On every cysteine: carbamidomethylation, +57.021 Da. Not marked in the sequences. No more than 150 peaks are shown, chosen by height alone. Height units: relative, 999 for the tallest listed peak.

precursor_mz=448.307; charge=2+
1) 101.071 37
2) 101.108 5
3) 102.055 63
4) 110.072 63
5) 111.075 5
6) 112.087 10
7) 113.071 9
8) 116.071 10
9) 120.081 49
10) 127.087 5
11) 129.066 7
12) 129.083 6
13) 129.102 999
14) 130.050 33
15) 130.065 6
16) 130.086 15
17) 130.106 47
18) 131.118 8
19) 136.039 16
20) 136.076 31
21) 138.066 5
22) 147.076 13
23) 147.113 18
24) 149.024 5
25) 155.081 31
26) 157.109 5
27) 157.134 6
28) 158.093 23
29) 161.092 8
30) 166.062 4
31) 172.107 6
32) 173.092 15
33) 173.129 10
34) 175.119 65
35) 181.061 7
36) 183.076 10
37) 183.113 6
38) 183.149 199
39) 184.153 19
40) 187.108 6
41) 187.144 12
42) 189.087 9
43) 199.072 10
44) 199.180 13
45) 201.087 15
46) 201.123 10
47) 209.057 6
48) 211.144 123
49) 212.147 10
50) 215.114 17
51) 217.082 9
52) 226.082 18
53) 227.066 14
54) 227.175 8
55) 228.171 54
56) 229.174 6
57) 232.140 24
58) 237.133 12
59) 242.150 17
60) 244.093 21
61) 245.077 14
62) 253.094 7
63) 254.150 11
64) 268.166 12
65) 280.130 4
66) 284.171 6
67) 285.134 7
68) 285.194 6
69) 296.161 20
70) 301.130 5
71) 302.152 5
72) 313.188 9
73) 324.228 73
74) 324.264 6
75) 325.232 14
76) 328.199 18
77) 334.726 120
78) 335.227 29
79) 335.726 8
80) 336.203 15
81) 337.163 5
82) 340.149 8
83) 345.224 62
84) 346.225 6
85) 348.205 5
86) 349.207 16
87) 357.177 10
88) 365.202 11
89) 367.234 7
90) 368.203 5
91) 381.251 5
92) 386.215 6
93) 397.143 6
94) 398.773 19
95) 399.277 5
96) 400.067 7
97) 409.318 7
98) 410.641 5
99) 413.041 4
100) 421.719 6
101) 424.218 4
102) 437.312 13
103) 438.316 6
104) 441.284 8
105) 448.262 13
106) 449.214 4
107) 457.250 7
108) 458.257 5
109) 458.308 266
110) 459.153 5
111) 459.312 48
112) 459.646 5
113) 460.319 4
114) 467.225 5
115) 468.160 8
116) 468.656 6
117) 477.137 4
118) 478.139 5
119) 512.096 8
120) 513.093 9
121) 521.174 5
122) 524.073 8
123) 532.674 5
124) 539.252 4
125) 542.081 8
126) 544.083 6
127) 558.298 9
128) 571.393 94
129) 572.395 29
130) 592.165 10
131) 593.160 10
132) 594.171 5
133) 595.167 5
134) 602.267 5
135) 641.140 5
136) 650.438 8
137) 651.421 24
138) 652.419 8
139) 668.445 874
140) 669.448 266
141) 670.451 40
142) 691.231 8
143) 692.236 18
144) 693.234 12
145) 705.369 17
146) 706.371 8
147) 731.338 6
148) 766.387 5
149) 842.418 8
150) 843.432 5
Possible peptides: {"KVPIIAVR": "moderate, 75%"}
Assignments:
101.11,a1
112.09,imm. R-NH3
157.11,y1-H2O
158.09,y1-NH3
175.12,y1
199.18,internal II-CO
211.14,b2-NH3
212.15,b2-NH3 isotope
227.18,internal II
228.17,b2
229.17,b2 isotope
324.23,internal PII
325.23,internal PII isotope
328.20,y3-NH3
334.73,y6++
335.23,y6++ isotope
335.73,y6++ 2nd isotope
345.22,y3
346.23,y3 isotope
441.28,y4-NH3
458.31,y4
459.31,y4 isotope
460.32,y4 2nd isotope
571.39,y5
572.40,y5 isotope
651.42,y6-NH3
652.42,y6-NH3 isotope
668.45,y6
669.45,y6 isotope
670.45,y6 2nd isotope

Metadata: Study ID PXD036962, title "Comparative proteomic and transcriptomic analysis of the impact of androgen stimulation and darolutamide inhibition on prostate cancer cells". Sample: Homo sapiens. Androgen-sensitive VCaP prostate cancer cells were stimulated with the synthetic androgen R1881 and treated with the AR antagonist darolutamide, and profiled by label-free proteomics at two time points. The study compares protein responses with transcript responses to androgen stimulation and AR inhibition. Sample details: strain: VCaP; material: prostate cancer cell line. Peptides were produced with trypsin as the protease. Peptides were fragmented with HCD and the spectra were recorded on Q Exactive Plus.